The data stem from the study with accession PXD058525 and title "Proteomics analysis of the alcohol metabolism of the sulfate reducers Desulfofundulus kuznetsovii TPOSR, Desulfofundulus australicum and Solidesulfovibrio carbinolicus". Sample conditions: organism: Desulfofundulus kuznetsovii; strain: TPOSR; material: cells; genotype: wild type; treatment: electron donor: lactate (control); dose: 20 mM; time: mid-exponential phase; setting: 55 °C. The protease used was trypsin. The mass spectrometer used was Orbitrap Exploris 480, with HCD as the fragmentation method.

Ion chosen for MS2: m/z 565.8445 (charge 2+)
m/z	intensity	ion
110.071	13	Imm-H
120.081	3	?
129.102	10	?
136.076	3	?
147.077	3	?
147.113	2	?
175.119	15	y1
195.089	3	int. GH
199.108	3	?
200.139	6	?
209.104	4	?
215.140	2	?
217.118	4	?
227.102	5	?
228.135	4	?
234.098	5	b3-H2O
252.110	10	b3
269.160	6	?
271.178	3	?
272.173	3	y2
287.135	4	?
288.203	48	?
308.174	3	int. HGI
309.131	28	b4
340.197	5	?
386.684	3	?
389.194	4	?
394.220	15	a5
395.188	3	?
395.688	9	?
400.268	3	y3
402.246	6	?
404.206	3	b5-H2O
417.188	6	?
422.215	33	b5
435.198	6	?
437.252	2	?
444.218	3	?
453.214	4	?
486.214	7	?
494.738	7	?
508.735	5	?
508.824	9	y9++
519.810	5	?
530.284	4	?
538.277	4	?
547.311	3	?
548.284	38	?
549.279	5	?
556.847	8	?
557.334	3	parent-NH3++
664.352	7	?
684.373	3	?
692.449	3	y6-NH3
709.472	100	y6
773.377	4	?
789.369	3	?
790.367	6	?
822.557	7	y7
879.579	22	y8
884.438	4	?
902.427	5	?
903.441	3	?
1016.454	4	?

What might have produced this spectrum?
GGHGIPVIKPR
Assignment confidence: secure